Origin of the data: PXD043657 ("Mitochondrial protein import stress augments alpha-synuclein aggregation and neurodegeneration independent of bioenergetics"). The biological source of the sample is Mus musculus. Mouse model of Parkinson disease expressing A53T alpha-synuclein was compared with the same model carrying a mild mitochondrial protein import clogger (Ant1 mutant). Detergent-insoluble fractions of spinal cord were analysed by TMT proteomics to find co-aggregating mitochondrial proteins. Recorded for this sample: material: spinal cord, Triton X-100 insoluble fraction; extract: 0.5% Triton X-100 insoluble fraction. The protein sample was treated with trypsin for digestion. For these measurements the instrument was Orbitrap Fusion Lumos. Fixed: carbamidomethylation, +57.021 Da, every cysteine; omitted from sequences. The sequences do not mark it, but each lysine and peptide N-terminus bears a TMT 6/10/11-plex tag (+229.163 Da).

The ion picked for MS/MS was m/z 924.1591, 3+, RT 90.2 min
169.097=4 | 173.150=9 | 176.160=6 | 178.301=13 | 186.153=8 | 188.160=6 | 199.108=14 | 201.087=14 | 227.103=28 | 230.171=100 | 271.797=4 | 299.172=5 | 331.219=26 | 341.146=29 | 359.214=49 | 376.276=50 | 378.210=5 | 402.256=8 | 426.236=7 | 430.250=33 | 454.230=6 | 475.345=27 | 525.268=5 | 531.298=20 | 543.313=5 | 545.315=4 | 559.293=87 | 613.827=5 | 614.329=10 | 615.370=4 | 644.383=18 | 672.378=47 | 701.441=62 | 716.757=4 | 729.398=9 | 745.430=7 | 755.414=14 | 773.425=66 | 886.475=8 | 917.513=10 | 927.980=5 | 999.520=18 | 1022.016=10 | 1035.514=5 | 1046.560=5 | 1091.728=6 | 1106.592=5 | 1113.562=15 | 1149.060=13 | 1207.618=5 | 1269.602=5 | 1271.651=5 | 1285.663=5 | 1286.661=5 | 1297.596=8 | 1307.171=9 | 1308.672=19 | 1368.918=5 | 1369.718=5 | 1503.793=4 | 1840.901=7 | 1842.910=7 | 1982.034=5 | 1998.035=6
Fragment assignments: 230.171 [intact tag]; 559.293 [b_3]; 773.425 [b_5]; 701.441 [y_4]; 376.276 [y_1]; 359.214 [b_1]; 672.378 [b_4]; 430.250 [b_2]; 341.146 [int. PEN]; 227.103 [int. PE]; 475.345 [y_2]; 331.219 [a_1]; 531.298 [a_3]; 644.383 [a_4]; 999.520 [b_7]; 1113.562 [b_8]; 755.414 [b_5-H2O]; 201.087 [int. AE]; 199.108 [int. TP]; 917.513 [y_6]; 402.256 [a_2]; 886.475 [y_14++]; 745.430 [a_5]; 454.230 [int. PENI]; 1998.035 [y_16]; 299.172 [int. NIA]; 1046.560 [y_7]; 525.268 [int. PENIA]; 1106.592 [y_18++]; 1035.514 [b_17++]
Peptide call: EAELTPENIAAAREESEPEVK 99%
Mods: only the fixed ones; Chemical formula: C113[13C]8H198N28[15N]2O43; Calculated mass: 2769.4438 Da; Error: +4.2 ppm; Intensity explained: 77%; Protein: Microtubule-associated protein 1A (Map1a, Q9QYR6); Location: 629-649; Taxon: Mus musculus; Precursor neutral mass: 2769.455 Da